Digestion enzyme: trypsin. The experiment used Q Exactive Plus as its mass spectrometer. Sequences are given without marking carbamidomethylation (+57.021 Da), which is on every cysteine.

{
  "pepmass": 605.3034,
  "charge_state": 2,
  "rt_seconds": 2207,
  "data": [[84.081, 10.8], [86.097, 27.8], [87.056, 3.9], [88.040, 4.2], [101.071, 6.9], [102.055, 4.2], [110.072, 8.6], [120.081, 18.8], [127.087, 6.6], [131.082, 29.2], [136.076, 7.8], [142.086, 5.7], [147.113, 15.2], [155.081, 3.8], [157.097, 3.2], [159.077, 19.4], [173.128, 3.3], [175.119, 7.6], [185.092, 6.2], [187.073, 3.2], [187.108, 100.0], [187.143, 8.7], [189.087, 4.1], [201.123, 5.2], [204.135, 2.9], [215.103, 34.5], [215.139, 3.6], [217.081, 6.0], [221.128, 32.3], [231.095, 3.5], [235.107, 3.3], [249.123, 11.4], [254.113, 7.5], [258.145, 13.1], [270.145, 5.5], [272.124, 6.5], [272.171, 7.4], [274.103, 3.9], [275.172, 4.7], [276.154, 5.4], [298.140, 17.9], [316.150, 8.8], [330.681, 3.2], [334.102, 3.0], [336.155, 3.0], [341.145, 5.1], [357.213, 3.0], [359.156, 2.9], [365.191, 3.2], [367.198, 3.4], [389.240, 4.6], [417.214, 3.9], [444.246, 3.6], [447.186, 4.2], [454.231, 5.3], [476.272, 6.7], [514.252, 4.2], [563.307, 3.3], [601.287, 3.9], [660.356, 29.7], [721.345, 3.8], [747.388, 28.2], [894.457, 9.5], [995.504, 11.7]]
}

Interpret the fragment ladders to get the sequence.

The precursor at m/z 605.3034, charge 2+, has a neutral mass of 1208.592 Da.

In the y series, reading runs from the C-terminus and begins at water plus a proton (19.018):
y1 147.113: +128.095 = K
y2 276.154: +129.041 = E
y3 389.240: +113.086 = L/I
y4 476.272: +87.032 = S
y5 563.307: +87.035 = S
y6 660.356: +97.049 = P
y7 747.388: +87.032 = S
y8 894.457: +147.069 = F
y9 995.504: +101.047 = T
Intact peptide (MH+) less the final y ion: 214.10 = tentatively D + V, order unknown

b fragments, read from the N-terminus, starting with one proton (1.007):
b2 215.103: +214.096 = tentatively D + V, order unknown
b3 316.150: +101.047 = T

Putting the steps together: <214.096>TFSPSSLEK. This is not a full sequence. Read L as L or I.

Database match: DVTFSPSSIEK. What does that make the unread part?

- DV: calculated 214.095, observed 214.096
Peptide mass: 1208.592 Da (calculated).

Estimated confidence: 99%
Fragment matches: 147.113 y1 +K; 276.154 y2 +E; 389.240 y3 +I; 476.272 y4 +S; 563.307 y5 +S; 660.356 y6 +P; 330.681 y6++; 747.388 y7 +S; 894.457 y8 +F; 995.504 y9 +T; 215.103 b2 +DV; 316.150 b3 +T; 258.145 y2-H2O; 365.191 y7-H2O++; 298.140 b3-H2O; 88.040 a1; 187.108 a2; 157.097 SP-CO internal; 173.128 VT-CO internal; 185.092 SP internal; 201.123 VT internal; 221.128 TF-CO internal; 235.107 FS internal; 249.123 TF internal; 254.113 SPS-H2O internal; 272.124 SPS internal; 336.155 TFS internal; 359.156 SPSS internal; 514.252 PSSIE internal; 84.081 K-NH3 immonium; 86.097 L/I immonium; 102.055 E immonium; 120.081 F immonium